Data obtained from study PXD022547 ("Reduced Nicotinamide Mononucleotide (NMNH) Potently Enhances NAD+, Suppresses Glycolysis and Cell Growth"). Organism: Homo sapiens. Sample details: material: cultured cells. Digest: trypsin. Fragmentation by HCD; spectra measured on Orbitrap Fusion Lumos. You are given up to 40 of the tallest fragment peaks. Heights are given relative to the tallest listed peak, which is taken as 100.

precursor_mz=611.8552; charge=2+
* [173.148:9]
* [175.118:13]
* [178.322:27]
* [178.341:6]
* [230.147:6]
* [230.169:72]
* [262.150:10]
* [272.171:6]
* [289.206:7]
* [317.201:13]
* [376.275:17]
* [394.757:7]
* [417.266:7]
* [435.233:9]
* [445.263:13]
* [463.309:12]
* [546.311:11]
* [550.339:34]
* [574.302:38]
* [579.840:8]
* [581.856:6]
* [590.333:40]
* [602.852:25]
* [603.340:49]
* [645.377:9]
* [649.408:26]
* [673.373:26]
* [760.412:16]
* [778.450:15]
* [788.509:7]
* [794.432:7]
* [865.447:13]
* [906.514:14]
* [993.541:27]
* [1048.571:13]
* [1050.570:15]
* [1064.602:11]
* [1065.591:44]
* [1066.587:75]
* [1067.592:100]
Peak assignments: whole tag 230.17, a1 289.21, b1 317.20, y1 376.28, a2 417.27, b2 445.26, y2 463.31, a3 546.31, y3 550.34, b3 574.30, precursor-H2O 2+ 602.85, precursor-NH3 2+ 603.34, a4 645.38, y4 649.41, b4 673.37, b5 760.41, y5 778.45, y6 906.51
Peptide: (+229.16)-SQEVSSK(+229.16), probability 99%
Chemical formula: C46[13C]8H93N11[15N]2O18
Calculated mass: 1221.6971 Da
Precursor error: -1.0 ppm
Matched intensity: 47%
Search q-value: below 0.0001
Source protein: Cyclin-dependent kinase 12 (CDK12, Q9NYV4)
Residues: 133-139
Organism: Homo sapiens